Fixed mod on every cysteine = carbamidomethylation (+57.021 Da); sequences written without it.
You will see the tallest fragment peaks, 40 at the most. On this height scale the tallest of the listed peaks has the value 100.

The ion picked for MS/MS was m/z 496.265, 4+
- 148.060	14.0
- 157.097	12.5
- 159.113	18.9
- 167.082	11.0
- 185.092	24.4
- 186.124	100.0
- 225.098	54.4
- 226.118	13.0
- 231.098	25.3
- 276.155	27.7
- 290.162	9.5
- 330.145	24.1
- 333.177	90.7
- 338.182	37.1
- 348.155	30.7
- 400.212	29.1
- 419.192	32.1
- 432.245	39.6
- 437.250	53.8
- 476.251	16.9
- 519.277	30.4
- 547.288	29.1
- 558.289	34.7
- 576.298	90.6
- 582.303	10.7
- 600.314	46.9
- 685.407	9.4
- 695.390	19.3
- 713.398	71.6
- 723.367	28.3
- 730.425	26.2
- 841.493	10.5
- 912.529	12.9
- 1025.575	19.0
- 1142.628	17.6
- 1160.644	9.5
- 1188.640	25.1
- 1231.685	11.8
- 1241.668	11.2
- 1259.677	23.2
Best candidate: HSIVYLKPSYAFGSVGKE (confidence 0.99)
Formula: C93H140N22O26
Theoretical neutral mass: 1981.0309 Da
Precursor neutral mass: 1981.031 Da
Order not shown by the fragments: H1-S2, P8-S9
Fragment annotation: 148.060 -> y1 | 157.097 -> VG internal | 167.082 -> PS-H2O internal | 185.092 -> PS internal | 186.124 -> GK internal | 225.098 -> b2 | 276.155 -> y2 | 330.145 -> PSY-H2O internal | 333.177 -> y3 | 338.182 -> b3 | 348.155 -> PSY internal | 419.192 -> PSYA internal | 432.245 -> y4 | 437.250 -> b4 | 476.251 -> KPSY internal | 519.277 -> y5 | 558.289 -> y6-H2O | 576.298 -> y6 | 582.303 -> b5-H2O | 600.314 -> b5 | 685.407 -> a6 | 695.390 -> b6-H2O | 713.398 -> b6 | 723.367 -> y7 | 841.493 -> b7 | 1025.575 -> b9 | 1160.644 -> a10 | 1188.640 -> b10 | 1231.685 -> a11 | 1241.668 -> b11-H2O | 1259.677 -> b11

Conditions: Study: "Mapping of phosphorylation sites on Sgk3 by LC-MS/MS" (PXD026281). The sample originates from Homo sapiens. The study maps phosphorylation sites on recombinant human Sgk3 kinase purified from two expression hosts, insect Sf9 cells and human HEK 293T cells, to check stimulation loop, turn motif and hydrophobic motif phosphorylation. Each purified protein was digested with GluC and analysed by LC-MS/MS. The sample: strain: HEK 293T cells (expression host); material: purified recombinant Sgk3 protein; extract: GluC digest. Proteolysis was carried out with Glu-C. Mass spectrometer: Q Exactive. Multiply charged fragments may be listed at their singly charged m/z, since the data were charge-deconvoluted.